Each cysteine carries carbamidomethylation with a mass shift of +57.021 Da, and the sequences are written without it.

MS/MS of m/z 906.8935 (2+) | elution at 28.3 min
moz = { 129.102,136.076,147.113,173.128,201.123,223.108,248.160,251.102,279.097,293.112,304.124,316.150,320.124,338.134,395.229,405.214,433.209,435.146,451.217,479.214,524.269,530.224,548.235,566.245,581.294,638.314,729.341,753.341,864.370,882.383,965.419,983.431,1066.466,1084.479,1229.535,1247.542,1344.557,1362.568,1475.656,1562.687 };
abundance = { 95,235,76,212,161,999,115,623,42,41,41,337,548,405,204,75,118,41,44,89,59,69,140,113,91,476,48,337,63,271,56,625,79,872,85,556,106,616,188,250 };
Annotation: y1 +K at 147.113, y2 +T at 248.160, y3 +F at 395.229, y4 +E at 524.269, y5 +G at 581.294, y6 +G at 638.314, y7 +D at 753.341, y8 +E at 882.383, y9 +T at 983.431, y10 +T at 1084.479, y11 +Y at 1247.542, y12 +D at 1362.568, y13 +L at 1475.656, y14 +S at 1562.687, b2 +SY at 251.102, b3 +S at 338.134, b4 +L at 451.217, b5 +D at 566.245, y1-H2O at 129.102, y8-H2O at 864.370, y9-H2O at 965.419, y10-H2O at 1066.466, y11-H2O at 1229.535, y12-H2O at 1344.557, b3-H2O at 320.124, b4-H2O at 433.209, b5-H2O at 548.235, a2 at 223.108, internal SL-CO at 173.128, internal SL at 201.123, internal DY at 279.097, internal SLD at 316.150, internal YSLD at 479.214, imm Y at 136.076
Sequences that fit:
1. SYSLDYTTEDGGEFTK (very strong)
Modified residues: none; Calculated mass: 1811.7738 Da; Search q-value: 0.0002; Order not shown by the fragments: S1-Y2

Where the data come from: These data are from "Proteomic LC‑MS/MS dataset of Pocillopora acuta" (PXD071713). The sample was taken from Pocillopora acuta. The sample: material: whole larvae (pool of 10); time: planula larva. The protease here was trypsin. Instrument used: Q Exactive HF. Fragmentation used: HCD.